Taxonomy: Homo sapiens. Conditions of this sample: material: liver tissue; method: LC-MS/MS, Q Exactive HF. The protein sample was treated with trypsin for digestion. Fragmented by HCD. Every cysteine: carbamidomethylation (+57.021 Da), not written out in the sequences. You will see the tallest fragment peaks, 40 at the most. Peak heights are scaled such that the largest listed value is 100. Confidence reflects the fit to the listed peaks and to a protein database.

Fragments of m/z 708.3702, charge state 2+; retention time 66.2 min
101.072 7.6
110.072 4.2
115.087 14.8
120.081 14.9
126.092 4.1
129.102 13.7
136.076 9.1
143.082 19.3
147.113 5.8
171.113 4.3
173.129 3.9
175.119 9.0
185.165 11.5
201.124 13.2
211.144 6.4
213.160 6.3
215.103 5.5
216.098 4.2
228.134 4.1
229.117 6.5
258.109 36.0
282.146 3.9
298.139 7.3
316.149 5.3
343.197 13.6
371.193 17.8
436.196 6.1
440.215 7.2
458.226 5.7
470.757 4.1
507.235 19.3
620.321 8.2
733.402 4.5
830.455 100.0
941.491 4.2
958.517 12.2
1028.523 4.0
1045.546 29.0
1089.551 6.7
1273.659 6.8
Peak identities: 175.12 (y1), 436.20 (y3), 507.24 (y4), 620.32 (y5), 733.40 (y6), 830.46 (y7), 958.52 (y8), 1045.55 (y9), 1273.66 (y11), 143.08 (b1), 258.11 (b2), 371.19 (b3), 458.23 (b4), 941.49 (y8-NH3), 470.76 (y8-H2O++), 1028.52 (y9-NH3), 440.22 (b4-H2O), 115.09 (a1), 343.20 (a3), 173.13 (internal LS-CO), 201.12 (internal LS), 211.14 (internal PL), 216.10 (internal SQ), 229.12 (internal DL), 298.14 (internal DLS-H2O), 316.15 (internal DLS), 101.07 (Q immonium)
What it could be:
- [Carbamyl]-VDLSQPLIATCR, probability 99%
PTMs: carbamylation on the N-terminus
Elemental formula: C59H102N18O20S
Calculated mass: 1414.7238 Da
Share of listed intensity explained: 80%
Bond coverage: 10 of 11
From protein: Thiosulfate sulfurtransferase (TST, Q16762)
Location: 238-249
Species: Homo sapiens
Measured neutral mass: 1414.726 Da
Residues the ladder does not order: T10-C11